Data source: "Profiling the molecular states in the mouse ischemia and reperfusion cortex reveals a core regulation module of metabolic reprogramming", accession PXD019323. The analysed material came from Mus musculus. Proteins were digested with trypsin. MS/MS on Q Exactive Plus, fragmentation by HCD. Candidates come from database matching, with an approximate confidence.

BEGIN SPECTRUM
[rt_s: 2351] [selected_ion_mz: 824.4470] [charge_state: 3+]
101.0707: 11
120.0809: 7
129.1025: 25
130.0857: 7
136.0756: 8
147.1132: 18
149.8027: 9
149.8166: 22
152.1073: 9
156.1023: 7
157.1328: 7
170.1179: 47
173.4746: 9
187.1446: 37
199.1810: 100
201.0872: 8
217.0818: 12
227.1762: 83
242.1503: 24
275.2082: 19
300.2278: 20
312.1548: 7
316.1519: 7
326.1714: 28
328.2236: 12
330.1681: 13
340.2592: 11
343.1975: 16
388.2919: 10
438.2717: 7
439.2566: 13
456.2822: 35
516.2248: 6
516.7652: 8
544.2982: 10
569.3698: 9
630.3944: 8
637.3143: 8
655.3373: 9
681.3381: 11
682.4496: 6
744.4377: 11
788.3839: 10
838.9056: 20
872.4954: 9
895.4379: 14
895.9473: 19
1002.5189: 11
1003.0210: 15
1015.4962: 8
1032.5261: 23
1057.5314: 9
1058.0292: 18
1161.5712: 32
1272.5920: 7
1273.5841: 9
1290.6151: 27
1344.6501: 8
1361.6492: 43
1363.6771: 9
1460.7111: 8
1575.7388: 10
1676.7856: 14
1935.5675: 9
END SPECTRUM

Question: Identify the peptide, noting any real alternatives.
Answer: LLIQK(hib)LTDVAEEC(cam)QNNQLKK (90%)

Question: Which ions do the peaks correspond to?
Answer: imm. Q (101.0707) | y_1-H2O (129.1025) | y_1-NH3 (130.0857) | y_1 (147.1132) | a_2 (199.1810) | internal-AE (201.0872) | internal-TD (217.0818) | b_2 (227.1762) | internal-IQ (242.1503) | y_2 (275.2082) | internal-K(hib)L-CO (300.2278) | internal-LTD-H2O (312.1548) | internal-TDV (316.1519) | internal-K(hib)L (328.2236) | internal-LTD (330.1681) | b_3 (340.2592) | internal-QK(hib) (343.1975) | y_3 (388.2919) | internal-IQK(hib) (456.2822) | y_8 2+ (516.7652) | internal-K(hib)LTD (544.2982) | internal-LIQK(hib) (569.3698) | y_5 (630.3944) | y_11 2+ (681.3381) | b_5 (682.4496) | y_6 (744.4377) | y_13 2+ (788.3839) | y_14 2+ (838.9056) | y_7 (872.4954) | y_15 2+ (895.4379) | y_15 2+ M+1 (895.9473) | y_16 2+ (1002.5189) | y_16 2+ M+1 (1003.0210) | y_8-NH3 (1015.4962) | y_8 (1032.5261) | y_17-H2O 2+ (1057.5314) | y_17-NH3 2+ (1058.0292) | y_9 (1161.5712) | y_10-H2O (1272.5920) | y_10-NH3 (1273.5841) | y_10 (1290.6151) | y_11 (1361.6492) | y_12 (1460.7111) | y_13 (1575.7388) | y_14 (1676.7856)

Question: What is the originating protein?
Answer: 1-phosphatidylinositol 4,5-bisphosphate phosphodiesterase beta-1 (Plcb1, Q9Z1B3), residues 1037 to 1056 (not unique: other genes encoding it, 1).